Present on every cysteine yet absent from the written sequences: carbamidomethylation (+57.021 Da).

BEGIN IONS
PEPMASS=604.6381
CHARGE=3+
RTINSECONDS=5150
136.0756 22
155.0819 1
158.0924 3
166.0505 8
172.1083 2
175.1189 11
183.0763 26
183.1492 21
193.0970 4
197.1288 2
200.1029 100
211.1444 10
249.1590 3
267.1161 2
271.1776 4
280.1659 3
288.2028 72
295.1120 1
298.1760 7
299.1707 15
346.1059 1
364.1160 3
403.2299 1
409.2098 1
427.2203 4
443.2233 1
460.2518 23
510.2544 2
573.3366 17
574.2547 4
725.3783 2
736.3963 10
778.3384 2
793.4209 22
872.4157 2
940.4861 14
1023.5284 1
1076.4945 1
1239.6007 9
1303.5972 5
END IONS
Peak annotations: 175.12 (y1 +R), 288.20 (y2 +L), 403.23 (y3 +D), 460.25 (y4 +G), 573.34 (y5 +I), 736.40 (y6 +Y), 793.42 (y7 +G), 940.49 (y8 +F), 1303.60 (y11 +SEM[+15.9949]), 200.10 (b2 +AQ), 299.17 (b3 +V), 725.38 (b7), 872.42 (b8 +M[+15.9949]), 1076.49 (b10 +FG), 158.09 (y1-NH3), 443.22 (y4-NH3), 1023.53 (y9-CH4SO), 1239.60 (y11-CH4SO), 183.08 (b2-NH3), 172.11 (a2), 271.18 (a3), 183.15 (PL-CO internal), 197.13 (VP internal), 211.14 (PL internal), 267.12 (M[+15.9949]F-CO internal), 280.17 (PLS-H2O internal), 295.11 (M[+15.9949]F internal), 298.18 (PLS internal), 346.11 (SEM[+15.9949]-H2O internal), 364.12 (SEM[+15.9949] internal), 427.22 (PLSE internal), 574.25 (PLSEM[+15.9949] internal), 136.08 (immonium Y)
First choice: AQVPLSEM[+15.9949]FGYIGDLR
Conf.: near certain, 99%
Could also be: nothing close
Modifications: oxidation on M8
Molecular formula: C81H126N20O25S
Calculated mass: 1810.8924 Da
Mass error: +0.1 ppm
Bonds covered: 12 of 15
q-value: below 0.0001
Order taken from the database: A1-Q2, P4-L5, S6-E7

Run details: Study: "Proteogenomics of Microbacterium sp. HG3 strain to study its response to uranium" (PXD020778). Sampled organism(s): Microbacterium sp. Conditions of this sample: strain: HG3. Proteolysis: trypsin. Acquisition instrument: Q Exactive HF.